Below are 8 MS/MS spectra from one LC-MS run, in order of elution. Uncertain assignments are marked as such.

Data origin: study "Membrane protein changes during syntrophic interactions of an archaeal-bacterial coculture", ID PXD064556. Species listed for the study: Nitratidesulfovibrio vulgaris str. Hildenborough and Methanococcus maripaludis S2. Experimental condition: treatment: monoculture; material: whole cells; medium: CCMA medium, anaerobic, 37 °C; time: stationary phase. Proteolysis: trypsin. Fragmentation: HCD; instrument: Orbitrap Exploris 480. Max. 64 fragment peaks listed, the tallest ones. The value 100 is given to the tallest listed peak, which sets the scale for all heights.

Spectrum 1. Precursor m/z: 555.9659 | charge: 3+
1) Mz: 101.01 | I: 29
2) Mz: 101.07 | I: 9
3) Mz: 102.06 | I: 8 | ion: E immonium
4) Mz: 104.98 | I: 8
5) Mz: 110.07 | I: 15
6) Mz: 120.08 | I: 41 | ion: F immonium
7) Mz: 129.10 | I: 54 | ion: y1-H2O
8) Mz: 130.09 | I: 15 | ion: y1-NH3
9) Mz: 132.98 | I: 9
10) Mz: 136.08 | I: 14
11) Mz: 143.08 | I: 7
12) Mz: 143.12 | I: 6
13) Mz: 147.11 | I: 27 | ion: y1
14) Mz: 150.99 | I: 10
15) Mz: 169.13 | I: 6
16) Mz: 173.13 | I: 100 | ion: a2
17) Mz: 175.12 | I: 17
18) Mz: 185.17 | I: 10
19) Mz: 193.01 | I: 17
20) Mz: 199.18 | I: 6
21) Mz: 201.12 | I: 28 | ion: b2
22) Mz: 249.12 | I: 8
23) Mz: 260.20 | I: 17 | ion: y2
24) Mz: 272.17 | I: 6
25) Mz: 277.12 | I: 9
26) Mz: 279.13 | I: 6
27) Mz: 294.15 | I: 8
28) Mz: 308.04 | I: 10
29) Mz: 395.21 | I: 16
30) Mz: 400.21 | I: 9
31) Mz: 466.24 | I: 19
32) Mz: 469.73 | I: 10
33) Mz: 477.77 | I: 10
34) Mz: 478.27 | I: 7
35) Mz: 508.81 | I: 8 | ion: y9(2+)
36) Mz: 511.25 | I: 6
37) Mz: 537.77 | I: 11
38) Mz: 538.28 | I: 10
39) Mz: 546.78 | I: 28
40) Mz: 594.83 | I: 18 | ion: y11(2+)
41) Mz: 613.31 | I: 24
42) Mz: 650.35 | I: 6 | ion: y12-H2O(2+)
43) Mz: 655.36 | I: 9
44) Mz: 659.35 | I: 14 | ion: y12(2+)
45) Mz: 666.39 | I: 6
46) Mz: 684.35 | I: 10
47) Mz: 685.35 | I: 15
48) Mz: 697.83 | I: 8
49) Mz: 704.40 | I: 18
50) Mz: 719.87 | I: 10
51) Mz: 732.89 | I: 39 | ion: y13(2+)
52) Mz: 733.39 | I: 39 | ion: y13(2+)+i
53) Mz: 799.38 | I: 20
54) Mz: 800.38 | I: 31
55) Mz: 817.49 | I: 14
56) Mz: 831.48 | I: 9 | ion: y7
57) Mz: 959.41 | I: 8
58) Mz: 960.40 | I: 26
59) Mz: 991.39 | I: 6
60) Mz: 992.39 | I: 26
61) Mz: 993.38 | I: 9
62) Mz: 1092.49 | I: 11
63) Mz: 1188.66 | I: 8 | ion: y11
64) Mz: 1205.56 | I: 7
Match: TVFEGDGKSEEIIIK at M+1
P(correct): 99%
Calculated monoisotopic mass: 1663.8669 Da
Bond coverage: 7 of 14
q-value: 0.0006
Protein's organism: Methanococcus maripaludis

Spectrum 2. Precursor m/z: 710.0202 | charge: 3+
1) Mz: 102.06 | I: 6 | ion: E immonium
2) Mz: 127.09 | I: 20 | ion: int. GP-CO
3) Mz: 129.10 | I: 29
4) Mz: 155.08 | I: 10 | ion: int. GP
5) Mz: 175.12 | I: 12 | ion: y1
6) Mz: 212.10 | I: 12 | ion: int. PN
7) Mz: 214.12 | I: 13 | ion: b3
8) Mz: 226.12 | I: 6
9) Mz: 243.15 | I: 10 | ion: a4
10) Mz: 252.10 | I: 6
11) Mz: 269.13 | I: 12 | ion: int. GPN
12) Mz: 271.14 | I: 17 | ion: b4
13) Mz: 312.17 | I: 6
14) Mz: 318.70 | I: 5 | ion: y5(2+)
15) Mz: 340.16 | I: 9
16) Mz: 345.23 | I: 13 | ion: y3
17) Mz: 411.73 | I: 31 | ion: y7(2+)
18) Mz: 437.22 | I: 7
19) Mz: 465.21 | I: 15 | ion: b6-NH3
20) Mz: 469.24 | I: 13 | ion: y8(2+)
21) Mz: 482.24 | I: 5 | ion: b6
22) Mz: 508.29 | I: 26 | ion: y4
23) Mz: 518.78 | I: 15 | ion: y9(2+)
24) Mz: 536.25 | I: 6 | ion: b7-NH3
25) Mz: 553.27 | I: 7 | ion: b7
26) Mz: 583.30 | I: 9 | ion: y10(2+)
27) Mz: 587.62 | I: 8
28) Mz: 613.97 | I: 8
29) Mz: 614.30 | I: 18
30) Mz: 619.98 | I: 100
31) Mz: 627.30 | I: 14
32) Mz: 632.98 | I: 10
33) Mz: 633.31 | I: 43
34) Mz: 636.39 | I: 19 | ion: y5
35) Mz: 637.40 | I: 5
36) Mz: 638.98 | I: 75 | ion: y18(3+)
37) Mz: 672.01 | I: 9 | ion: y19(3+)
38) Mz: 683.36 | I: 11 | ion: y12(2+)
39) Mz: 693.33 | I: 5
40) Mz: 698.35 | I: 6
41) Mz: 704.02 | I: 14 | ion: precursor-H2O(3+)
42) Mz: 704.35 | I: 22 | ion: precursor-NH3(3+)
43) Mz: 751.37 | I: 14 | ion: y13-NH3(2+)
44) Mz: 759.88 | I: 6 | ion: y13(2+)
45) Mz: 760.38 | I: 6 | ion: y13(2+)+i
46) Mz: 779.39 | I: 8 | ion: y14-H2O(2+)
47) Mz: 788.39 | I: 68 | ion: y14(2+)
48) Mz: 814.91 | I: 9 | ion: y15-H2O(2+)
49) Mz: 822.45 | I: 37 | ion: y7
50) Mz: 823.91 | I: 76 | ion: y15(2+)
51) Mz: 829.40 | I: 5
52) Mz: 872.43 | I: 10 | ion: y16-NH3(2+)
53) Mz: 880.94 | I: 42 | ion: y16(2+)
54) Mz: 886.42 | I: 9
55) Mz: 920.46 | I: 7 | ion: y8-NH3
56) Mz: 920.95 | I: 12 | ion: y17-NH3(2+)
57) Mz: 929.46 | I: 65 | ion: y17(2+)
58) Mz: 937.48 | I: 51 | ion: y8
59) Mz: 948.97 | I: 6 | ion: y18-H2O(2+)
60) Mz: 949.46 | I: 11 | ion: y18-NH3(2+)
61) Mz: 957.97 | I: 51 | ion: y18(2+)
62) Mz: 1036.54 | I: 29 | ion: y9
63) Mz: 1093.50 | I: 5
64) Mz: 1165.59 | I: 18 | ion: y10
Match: GGVGPNAGH(ox)TVEVDGEKYGIR
P(correct): 90%
Calculated monoisotopic mass: 2127.0345 Da
Mass error: +2.0 ppm
Bond coverage: 16 of 20
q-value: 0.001
Protein's organism: Methanococcus maripaludis

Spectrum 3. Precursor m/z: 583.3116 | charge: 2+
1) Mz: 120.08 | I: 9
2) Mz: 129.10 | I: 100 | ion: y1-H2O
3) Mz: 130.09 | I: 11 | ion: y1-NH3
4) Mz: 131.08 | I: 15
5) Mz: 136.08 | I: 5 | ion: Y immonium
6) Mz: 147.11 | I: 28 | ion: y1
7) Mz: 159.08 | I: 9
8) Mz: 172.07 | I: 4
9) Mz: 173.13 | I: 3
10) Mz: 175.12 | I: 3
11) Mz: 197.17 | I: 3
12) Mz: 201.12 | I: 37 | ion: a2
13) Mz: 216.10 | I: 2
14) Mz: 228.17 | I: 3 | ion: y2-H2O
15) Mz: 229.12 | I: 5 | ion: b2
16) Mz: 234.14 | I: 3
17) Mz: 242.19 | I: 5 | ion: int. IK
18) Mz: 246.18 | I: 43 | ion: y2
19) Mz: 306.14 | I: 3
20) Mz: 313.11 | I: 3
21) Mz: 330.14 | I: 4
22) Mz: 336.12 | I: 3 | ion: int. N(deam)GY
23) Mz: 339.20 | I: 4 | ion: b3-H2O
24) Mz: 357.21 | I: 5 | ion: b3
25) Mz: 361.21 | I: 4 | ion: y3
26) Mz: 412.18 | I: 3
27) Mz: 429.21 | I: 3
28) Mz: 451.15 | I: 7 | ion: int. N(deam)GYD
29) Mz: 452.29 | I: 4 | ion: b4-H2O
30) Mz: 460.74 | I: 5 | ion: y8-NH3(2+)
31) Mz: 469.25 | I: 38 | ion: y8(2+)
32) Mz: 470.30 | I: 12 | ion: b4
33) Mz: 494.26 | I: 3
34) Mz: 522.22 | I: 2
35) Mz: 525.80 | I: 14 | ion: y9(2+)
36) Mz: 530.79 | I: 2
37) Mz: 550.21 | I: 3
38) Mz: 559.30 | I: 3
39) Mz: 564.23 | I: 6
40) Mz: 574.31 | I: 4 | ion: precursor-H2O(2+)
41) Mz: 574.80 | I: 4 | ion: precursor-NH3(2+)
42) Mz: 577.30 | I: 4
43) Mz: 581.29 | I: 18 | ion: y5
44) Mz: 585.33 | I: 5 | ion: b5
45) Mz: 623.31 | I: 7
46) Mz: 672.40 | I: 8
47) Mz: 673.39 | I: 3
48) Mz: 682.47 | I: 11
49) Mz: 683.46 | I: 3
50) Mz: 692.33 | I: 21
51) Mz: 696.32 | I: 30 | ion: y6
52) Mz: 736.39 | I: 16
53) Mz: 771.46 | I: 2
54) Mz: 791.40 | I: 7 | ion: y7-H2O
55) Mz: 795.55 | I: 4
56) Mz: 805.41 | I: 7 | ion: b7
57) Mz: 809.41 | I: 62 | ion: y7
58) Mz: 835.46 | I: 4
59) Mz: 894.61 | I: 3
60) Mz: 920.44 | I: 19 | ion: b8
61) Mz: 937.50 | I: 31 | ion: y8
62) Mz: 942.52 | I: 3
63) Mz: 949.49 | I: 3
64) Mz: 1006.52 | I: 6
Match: DIKLN(deam)GYDVK
P(correct): 99%
Calculated monoisotopic mass: 1164.6027 Da
Mass error: +5.1 ppm
Bond coverage: 8 of 9
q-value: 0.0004
Protein's organism: Methanococcus maripaludis

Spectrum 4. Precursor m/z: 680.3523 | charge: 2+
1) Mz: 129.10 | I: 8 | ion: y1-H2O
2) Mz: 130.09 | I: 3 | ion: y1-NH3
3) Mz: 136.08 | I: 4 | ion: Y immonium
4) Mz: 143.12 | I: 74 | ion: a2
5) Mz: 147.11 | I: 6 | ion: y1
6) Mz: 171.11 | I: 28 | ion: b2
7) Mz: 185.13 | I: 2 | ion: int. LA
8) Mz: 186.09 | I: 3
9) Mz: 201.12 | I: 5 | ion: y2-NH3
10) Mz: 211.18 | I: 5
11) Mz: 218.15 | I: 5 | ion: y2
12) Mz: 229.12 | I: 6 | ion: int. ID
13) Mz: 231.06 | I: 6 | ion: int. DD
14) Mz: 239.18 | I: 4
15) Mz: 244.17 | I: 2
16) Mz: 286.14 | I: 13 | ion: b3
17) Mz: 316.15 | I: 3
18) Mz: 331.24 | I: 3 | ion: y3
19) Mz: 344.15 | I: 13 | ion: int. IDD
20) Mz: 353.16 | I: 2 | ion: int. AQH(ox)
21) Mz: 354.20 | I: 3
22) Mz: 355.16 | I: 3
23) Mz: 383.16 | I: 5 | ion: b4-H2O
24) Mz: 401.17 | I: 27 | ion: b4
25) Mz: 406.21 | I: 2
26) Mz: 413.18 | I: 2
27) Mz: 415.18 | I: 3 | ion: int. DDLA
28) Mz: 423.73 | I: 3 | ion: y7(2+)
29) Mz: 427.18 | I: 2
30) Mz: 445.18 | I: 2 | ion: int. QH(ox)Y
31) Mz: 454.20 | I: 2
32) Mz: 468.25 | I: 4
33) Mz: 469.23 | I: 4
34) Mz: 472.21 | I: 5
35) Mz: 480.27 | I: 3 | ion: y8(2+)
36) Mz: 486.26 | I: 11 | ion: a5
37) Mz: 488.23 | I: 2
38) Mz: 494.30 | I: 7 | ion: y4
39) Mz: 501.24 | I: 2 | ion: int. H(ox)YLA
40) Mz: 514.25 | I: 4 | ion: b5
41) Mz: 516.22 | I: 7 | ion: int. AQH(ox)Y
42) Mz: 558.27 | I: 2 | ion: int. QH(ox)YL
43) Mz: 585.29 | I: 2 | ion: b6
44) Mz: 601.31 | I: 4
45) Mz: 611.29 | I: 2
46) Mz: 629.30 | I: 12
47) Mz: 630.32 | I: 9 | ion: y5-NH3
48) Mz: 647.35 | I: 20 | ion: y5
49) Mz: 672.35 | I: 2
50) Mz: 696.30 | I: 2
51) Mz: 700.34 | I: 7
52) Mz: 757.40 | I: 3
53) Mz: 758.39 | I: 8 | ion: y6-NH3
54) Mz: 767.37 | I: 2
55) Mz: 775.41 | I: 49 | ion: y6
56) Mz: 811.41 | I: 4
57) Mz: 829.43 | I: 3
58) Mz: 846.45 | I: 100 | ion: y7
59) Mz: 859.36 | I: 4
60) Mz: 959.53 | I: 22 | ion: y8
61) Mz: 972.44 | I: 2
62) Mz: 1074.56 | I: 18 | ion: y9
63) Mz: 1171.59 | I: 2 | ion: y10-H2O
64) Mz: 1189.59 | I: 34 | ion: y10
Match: GIDDLAQH(ox)YLAK
P(correct): 90%
Calculated monoisotopic mass: 1358.6830 Da
Mass error: +5.2 ppm
Bond coverage: 10 of 11
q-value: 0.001

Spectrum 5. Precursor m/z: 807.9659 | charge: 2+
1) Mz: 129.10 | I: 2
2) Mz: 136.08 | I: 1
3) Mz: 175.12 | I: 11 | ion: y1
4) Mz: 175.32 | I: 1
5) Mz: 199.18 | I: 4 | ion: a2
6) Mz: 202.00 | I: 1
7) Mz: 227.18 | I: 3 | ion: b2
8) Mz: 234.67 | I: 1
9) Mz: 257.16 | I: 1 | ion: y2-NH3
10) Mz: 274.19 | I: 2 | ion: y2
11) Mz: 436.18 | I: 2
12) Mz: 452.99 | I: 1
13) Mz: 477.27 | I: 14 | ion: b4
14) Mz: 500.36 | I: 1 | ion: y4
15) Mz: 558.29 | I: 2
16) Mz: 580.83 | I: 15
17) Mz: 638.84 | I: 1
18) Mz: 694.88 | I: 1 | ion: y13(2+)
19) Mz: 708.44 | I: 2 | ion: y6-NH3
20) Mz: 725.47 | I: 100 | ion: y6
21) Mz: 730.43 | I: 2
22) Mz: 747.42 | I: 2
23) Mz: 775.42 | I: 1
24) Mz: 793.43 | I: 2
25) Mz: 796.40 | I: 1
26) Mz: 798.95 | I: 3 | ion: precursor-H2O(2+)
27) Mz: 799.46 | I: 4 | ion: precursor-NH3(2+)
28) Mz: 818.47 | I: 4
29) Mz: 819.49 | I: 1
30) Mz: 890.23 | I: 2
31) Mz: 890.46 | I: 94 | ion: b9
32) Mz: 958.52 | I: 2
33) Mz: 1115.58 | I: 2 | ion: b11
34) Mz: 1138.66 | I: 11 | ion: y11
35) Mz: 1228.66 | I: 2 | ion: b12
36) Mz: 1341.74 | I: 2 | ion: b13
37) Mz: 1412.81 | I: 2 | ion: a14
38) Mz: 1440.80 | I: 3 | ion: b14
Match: LLLDGGAIDPQLIVR and a sodium ion in place of a proton (+21.982 Da), position not fixed by the fragments
P(correct): 90%
Protein's organism: Methanococcus maripaludis

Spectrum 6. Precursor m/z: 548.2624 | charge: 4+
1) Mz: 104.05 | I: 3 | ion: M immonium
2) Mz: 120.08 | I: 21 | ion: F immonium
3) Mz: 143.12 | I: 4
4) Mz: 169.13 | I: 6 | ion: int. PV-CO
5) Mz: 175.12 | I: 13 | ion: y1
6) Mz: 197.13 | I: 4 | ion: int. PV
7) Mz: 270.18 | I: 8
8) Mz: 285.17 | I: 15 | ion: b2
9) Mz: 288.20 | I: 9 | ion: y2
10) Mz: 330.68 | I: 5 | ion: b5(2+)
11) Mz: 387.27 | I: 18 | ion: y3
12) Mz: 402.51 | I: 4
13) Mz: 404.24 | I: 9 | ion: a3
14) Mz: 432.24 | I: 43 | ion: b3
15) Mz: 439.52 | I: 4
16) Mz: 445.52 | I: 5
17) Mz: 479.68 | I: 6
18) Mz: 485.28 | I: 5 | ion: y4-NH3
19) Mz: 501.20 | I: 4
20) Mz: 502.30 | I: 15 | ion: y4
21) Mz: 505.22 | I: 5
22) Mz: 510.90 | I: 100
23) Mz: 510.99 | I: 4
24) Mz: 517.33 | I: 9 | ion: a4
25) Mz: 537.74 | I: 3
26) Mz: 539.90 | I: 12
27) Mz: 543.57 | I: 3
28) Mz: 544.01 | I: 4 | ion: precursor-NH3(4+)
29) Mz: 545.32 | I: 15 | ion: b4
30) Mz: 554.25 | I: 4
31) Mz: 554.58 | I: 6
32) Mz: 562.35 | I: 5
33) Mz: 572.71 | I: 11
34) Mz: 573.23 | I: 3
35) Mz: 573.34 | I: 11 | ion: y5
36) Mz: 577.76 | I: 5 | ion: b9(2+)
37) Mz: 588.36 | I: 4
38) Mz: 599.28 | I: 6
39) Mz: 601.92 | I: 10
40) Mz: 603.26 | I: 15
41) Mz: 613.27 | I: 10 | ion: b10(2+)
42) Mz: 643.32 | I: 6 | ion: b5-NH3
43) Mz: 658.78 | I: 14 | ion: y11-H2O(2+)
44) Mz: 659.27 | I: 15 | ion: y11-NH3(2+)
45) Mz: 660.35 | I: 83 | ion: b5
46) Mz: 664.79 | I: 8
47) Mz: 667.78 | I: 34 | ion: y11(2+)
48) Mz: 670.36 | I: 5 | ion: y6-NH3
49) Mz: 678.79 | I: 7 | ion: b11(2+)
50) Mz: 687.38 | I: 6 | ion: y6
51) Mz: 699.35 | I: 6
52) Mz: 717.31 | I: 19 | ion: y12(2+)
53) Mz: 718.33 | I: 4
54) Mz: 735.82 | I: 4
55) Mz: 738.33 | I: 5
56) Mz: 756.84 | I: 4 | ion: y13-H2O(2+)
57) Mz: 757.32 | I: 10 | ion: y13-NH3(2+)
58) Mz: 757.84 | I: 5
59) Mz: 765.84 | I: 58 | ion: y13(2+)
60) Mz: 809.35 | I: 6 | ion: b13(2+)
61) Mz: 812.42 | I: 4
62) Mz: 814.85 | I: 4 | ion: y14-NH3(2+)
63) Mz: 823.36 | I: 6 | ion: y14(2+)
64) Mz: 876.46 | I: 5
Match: RQFLDPVEMAMFNADVIR plus a calcium ion in place of two protons (+37.947 Da), site not determined
P(correct): 90%
Protein's organism: Methanococcus maripaludis

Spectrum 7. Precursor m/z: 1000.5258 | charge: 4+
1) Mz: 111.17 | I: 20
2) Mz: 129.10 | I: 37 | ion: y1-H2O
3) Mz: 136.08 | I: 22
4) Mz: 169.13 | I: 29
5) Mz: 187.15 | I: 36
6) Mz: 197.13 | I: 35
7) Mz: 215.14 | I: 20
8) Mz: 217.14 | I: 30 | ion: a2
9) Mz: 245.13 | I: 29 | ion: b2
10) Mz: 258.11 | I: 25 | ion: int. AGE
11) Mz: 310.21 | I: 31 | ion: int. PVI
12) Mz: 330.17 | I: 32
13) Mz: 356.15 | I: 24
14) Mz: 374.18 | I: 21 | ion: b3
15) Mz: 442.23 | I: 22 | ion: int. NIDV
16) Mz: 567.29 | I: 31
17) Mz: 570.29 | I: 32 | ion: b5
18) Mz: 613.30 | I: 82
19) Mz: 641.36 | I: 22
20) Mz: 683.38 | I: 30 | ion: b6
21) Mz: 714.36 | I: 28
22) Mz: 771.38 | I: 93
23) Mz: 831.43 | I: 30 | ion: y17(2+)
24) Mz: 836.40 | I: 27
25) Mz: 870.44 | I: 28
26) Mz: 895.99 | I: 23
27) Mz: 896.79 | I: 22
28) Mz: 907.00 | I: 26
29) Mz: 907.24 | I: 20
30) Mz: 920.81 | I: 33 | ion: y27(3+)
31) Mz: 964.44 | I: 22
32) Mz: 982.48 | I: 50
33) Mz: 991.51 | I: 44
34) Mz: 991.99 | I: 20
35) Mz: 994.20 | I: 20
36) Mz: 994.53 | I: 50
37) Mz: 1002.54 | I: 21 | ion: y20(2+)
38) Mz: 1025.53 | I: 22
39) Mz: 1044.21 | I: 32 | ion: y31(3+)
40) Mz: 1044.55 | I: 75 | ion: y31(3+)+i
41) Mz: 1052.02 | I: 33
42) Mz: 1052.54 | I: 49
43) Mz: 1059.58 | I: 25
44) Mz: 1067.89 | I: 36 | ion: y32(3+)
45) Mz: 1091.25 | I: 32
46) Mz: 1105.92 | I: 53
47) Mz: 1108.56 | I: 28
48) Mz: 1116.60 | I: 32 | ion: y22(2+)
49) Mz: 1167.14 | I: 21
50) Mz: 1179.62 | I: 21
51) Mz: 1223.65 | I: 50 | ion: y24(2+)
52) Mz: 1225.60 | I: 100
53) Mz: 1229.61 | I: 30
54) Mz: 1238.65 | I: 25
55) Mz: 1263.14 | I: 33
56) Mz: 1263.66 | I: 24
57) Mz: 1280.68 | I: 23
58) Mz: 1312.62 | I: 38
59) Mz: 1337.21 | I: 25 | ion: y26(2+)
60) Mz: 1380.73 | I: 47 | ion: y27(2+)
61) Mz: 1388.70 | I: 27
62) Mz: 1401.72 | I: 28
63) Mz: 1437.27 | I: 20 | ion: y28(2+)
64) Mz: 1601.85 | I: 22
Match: LMEPVILAGEALSNIDVDIDVKGGGIVSQMDATRTALGK at M+2
P(correct): 85%
Next best: LMEPVILAGEALSN(deam)IDVDIDVKGGGIVSQMDATRTALGK at M+1 (confidence 5%)
Calculated monoisotopic mass: 3996.0912 Da
Bond coverage: 13 of 38
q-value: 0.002
Protein's organism: Methanococcus maripaludis

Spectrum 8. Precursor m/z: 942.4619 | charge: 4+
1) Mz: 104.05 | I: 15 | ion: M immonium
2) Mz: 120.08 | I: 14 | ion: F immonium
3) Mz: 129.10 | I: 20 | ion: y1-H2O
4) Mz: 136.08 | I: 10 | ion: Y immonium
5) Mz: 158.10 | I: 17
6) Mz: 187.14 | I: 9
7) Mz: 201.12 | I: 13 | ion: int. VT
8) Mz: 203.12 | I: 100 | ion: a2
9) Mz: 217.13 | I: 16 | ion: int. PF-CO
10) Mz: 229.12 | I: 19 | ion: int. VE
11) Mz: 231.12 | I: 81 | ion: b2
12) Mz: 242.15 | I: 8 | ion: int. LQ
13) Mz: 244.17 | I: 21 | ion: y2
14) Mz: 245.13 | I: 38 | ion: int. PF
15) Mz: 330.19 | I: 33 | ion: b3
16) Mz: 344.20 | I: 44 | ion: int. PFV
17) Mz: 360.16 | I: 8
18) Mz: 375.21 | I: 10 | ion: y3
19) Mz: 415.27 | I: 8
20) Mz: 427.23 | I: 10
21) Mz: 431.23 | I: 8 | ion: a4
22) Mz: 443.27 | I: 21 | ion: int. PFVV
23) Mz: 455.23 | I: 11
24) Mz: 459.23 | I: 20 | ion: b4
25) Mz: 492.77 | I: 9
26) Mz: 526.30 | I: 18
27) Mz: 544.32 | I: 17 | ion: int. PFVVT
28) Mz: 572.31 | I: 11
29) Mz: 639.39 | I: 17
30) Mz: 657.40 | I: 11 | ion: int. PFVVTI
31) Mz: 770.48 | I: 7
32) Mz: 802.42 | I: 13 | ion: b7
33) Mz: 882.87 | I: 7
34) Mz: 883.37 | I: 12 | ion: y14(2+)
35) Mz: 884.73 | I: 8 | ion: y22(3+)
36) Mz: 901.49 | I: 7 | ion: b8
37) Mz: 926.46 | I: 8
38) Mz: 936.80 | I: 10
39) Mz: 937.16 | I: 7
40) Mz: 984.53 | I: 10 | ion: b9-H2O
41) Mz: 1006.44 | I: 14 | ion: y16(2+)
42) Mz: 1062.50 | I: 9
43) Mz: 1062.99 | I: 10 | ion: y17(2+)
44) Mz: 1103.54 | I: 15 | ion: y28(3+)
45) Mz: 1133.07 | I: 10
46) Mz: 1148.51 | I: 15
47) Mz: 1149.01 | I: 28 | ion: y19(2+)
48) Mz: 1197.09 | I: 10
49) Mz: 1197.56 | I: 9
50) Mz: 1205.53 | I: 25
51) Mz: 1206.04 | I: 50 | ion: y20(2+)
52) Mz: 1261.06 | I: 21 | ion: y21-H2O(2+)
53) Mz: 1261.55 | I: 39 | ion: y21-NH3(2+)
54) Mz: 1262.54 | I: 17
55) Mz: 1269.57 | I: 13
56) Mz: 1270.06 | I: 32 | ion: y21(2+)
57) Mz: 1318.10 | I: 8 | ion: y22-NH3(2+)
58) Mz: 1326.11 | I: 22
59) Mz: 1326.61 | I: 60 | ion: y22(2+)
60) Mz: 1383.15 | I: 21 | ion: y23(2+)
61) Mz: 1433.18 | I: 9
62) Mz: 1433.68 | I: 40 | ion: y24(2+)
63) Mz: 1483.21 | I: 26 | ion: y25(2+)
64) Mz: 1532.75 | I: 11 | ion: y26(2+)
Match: MVVEPFVVTILQNGDIFVHDYEESEEN(deam)EKMPK
P(correct): 40%
Next best: MVVEPFVVTILQN(deam)GDIFVHDYEESEENEKMPK (confidence 25%); MVVEPFVVTILQNGDIFVHDYEESEENEKMPK at M+1 (confidence 20%)
Protein's organism: Methanococcus maripaludis